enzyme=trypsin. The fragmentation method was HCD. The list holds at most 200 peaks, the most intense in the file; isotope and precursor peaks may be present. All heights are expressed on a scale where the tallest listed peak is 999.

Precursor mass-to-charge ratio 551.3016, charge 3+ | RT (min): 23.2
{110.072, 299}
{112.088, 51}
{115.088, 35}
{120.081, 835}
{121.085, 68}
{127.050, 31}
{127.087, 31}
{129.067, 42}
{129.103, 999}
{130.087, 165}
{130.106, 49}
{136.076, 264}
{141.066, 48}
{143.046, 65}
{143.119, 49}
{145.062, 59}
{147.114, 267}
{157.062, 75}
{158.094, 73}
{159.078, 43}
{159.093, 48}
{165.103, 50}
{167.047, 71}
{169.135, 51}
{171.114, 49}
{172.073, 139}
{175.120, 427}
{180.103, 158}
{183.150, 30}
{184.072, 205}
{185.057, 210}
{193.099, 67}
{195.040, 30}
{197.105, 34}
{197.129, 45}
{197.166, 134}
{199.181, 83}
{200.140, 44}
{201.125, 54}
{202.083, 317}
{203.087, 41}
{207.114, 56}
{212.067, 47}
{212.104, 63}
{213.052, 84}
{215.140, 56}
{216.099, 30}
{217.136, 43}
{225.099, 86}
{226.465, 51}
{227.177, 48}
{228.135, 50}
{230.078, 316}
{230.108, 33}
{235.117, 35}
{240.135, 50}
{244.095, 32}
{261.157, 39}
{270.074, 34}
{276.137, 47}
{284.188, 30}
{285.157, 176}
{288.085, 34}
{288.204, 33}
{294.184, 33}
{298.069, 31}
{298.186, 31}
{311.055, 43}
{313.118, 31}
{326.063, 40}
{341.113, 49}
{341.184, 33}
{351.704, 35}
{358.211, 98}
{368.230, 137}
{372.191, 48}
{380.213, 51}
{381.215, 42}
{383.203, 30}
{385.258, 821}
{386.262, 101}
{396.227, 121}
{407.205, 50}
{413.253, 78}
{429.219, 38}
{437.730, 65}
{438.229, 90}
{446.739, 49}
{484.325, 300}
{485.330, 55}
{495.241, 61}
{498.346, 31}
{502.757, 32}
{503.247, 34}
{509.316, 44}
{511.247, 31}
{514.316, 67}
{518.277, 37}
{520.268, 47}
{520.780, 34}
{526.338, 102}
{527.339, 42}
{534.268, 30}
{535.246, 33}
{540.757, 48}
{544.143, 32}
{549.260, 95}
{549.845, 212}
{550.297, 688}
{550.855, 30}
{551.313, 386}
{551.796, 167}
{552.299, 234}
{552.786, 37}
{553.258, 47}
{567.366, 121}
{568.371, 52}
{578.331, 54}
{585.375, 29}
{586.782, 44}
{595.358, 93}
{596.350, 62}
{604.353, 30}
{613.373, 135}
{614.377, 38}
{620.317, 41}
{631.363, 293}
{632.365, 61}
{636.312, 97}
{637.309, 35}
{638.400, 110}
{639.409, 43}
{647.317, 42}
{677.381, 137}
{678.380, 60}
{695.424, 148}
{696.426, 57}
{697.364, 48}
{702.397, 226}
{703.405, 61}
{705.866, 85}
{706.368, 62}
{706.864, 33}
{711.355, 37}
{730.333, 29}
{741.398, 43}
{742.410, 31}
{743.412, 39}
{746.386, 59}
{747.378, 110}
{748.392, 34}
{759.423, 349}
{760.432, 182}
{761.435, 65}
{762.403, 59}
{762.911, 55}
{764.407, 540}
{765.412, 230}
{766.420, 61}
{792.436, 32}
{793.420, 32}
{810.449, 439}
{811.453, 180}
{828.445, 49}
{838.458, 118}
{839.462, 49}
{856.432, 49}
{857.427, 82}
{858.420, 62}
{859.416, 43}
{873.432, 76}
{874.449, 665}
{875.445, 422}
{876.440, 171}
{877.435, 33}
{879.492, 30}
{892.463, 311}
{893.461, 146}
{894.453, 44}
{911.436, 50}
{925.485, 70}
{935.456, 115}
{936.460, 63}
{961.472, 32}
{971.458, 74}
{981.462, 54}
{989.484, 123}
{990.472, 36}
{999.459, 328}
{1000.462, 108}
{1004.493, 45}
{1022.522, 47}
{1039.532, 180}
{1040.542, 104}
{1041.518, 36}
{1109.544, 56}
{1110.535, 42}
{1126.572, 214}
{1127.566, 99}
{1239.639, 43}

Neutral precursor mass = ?
1650.883 Da, calculated as (m/z − 1.00728) × 3.

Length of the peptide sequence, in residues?
Number of residues: 14.

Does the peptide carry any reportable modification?
Modifications to report: none.

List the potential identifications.
1) KIGNLSFQSYRPNK - near certain

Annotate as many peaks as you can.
[(147.114, "y1"), (261.157, "y2"), (358.211, "y3"), (514.316, "y4"), (677.381, "y5"), (764.407, "y6"), (892.463, "y7"), (446.739, "y7^2+"), (1039.532, "y8"), (520.268, "y8^2+"), (1126.572, "y9"), (1239.639, "y10"), (705.866, "y12^2+"), (762.403, "y13^2+"), (413.253, "b4"), (526.338, "b5"), (613.373, "b6"), (129.103, "y1-18"), (130.087, "y1-17"), (341.184, "y3-17"), (746.386, "y6-18"), (747.378, "y6-17"), (874.449, "y7-18"), (437.730, "y7-18^2+"), (438.229, "y7-17^2+"), (1022.522, "y8-17"), (1109.544, "y9-17"), (697.364, "y12-17^2+"), (396.227, "b4-17"), (509.316, "b5-17"), (595.358, "b6-18"), (596.350, "b6-17"), (298.186, "b6-18^2+"), (743.412, "b7-17"), (385.258, "a4"), (498.346, "a5"), (585.375, "a6"), (285.157, "IGN internal"), (372.191, "GNLS internal"), (407.205, "SYR internal"), (112.088, "Imm-R-17"), (120.081, "Imm-F"), (136.076, "Imm-Y"), (121.085, "Imm-F M+1"), (130.106, "y1-18 M+1"), (386.262, "a4 M+1"), (527.339, "b5 M+1"), (614.377, "b6 M+1"), (678.380, "y5 M+1"), (706.368, "y12^2+ M+1"), (706.864, "y12^2+ M+2"), (762.911, "y13^2+ M+1"), (765.412, "y6 M+1"), (766.420, "y6 M+2"), (875.445, "y7-18 M+1"), (876.440, "y7-18 M+2"), (893.461, "y7 M+1"), (1040.542, "y8 M+1"), (1127.566, "y9 M+1")]

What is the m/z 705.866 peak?
The ion observed at m/z 705.866 is y12^2+. It represents the last 12 residues (GNLSFQSYRPNK), charge 2+.

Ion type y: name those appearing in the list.
y1, y2, y3, y4, y5, y6, y7, y8, y9, y10, y12 and y13.